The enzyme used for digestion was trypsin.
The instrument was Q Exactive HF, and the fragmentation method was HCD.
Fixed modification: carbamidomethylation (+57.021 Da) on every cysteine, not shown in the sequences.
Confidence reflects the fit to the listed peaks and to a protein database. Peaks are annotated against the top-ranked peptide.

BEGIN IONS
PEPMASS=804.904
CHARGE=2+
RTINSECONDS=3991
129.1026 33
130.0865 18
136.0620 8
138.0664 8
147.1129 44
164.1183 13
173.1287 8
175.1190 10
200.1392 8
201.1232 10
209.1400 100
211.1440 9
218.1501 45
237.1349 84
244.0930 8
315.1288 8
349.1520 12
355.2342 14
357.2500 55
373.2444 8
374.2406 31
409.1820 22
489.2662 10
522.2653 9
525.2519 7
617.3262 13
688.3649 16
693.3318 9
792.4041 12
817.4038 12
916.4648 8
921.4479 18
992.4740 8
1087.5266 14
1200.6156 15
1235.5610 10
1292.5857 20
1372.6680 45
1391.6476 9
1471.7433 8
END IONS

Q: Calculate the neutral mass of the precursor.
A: That works out to 1607.793 Da: (m/z − 1.00728) × 2.

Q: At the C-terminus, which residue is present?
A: The residue is lysine (K).

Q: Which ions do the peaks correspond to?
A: 147.1129 = y1 +K, 218.1501 = y2 +A, 374.2406 = y4 +GV, 489.2662 = y5 +D, 617.3262 = y7 +GA, 688.3649 = y8 +A, 817.4038 = y9 +E, 916.4648 = y10 +V, 1087.5266 = y12 +GN, 1200.6156 = y13 +L, 1372.6680 = y15 +GD, 1471.7433 = y16 +V, 237.1349 = b2 +HV, 409.1820 = b4 +GD, 522.2653 = b5 +L, 693.3318 = b7 +GN, 792.4041 = b8 +V, 921.4479 = b9 +E, 992.4740 = b10 +A, 525.2519 = b11²⁺ +G, 1235.5610 = b13 +AD, 1292.5857 = b14 +G, 1391.6476 = b15 +V, 129.1026 = y1-H2O, 130.0865 = y1-NH3, 200.1392 = y2-H2O, 201.1232 = y2-NH3, 209.1400 = a2, 244.0930 = internal-GAD, 315.1288 = internal-AGAD

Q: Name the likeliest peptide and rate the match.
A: HVGDLGNVEAGADGVAK (high, 99%)

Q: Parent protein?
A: Superoxide dismutase [Cu-Zn] (sod-1, P34697, Caenorhabditis elegans), residues 102 to 118; the same sequence is also encoded elsewhere (other genes: 1).

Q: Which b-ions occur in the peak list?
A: b2, b4, b5, b7, b8, b9, b10, b11, b13, b14 and b15.